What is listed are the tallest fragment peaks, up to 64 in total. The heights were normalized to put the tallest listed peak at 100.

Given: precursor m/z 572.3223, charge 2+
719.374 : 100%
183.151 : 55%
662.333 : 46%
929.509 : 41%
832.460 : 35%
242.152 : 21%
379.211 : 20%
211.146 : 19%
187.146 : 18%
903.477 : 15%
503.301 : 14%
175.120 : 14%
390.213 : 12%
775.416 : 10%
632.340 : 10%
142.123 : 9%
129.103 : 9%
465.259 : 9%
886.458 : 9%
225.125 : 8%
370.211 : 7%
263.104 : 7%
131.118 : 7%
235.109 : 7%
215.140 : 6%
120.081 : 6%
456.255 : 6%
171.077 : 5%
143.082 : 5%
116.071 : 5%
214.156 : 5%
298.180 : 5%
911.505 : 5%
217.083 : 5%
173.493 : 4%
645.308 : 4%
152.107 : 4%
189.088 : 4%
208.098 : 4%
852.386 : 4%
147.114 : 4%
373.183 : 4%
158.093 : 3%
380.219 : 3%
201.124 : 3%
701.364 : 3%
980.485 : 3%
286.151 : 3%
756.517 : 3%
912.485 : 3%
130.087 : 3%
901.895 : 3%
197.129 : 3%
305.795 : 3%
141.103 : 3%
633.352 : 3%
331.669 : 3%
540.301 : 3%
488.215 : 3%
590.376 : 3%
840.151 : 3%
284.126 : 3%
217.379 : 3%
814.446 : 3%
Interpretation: LTPLSEISQR
Confidence: very strong, 99%
Lower-ranked matches: none
PTMs: none; Chemical formula: C49H86N14O17; Theoretical neutral mass: 1142.6295 Da; Mass error: +0.4 ppm; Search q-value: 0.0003; Source protein: Dedicator of cytokinesis protein 9 (DOCK9, Q9BZ29); Residues: 1822-1831; Measured neutral mass: 1142.630 Da; Residues whose order the peaks leave open: L1-T2, S8-Q9
Marked peaks:
ion	m/z
y1	175.120
y3	390.213
y4	503.301
y5	632.340
y6	719.374
y7	832.460
y8	929.509
y8^2	465.259
b2	215.140
y1-17	158.093
y2-17	286.151
y3-17	373.183
y6-18	701.364
y7-18	814.446
y8-18	911.505
y8-17	912.485
y8-18^2	456.255
b2-18	197.129
a2	187.146
int. PL-28	183.151
int. SE-28	189.088
int. LS	201.124
int. PL	211.146
int. SE	217.083
int. PLS	298.180

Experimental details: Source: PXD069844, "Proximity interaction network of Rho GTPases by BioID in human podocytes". The specimen is from Homo sapiens. Sample conditions: material: immortalized podocytes, streptavidin pulldown; treatment: BioID bait Cdc42; genotype: nucleotide-free mutant. The proteins underwent trypsin digestion. MS instrument: Orbitrap Fusion.